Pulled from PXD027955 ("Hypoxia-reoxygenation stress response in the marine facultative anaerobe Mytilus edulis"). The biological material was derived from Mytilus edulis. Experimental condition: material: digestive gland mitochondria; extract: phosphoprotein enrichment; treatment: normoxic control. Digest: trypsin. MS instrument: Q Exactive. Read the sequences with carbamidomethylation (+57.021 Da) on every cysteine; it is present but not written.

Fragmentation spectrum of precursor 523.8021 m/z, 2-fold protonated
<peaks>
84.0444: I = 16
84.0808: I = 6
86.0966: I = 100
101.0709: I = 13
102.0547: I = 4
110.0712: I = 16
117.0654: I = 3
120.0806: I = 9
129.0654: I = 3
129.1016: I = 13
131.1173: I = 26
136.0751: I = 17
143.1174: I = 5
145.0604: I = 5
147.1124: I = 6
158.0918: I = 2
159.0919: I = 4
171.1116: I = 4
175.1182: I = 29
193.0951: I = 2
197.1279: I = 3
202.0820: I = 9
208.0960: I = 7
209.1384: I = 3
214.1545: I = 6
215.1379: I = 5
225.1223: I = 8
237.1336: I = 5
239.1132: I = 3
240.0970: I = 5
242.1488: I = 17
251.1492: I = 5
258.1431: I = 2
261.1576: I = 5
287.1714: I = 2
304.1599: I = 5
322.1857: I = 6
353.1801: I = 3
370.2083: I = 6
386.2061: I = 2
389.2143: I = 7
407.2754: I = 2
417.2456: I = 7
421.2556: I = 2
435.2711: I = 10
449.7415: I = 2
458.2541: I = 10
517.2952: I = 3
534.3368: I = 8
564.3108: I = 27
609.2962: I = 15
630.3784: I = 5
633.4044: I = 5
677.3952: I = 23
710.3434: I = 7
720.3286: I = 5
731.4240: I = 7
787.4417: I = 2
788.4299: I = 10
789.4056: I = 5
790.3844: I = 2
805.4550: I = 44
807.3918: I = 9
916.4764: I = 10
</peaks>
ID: LQQIFIER, 99%
Theoretical neutral mass: 1045.5920 Da
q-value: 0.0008
Observed mass: 1045.590 Da
Order not shown by the fragments: L1-Q2
Assigned peaks: 175.12 -> y1 | 304.16 -> y2 | 417.25 -> y3 | 564.31 -> y4 | 677.40 -> y5 | 805.46 -> y6 | 242.15 -> b2 | 370.21 -> b3 | 158.09 -> y1-NH3 | 787.44 -> y6-H2O | 788.43 -> y6-NH3 | 916.48 -> y7-NH3 | 458.25 -> y7-H2O++ | 225.12 -> b2-NH3 | 353.18 -> b3-NH3 | 214.15 -> a2 | 261.16 -> int(IF) | 389.21 -> int(QIF) | 84.04 -> immonium E-H2O | 86.10 -> immonium L/I | 101.07 -> immonium Q | 102.05 -> immonium E | 120.08 -> immonium F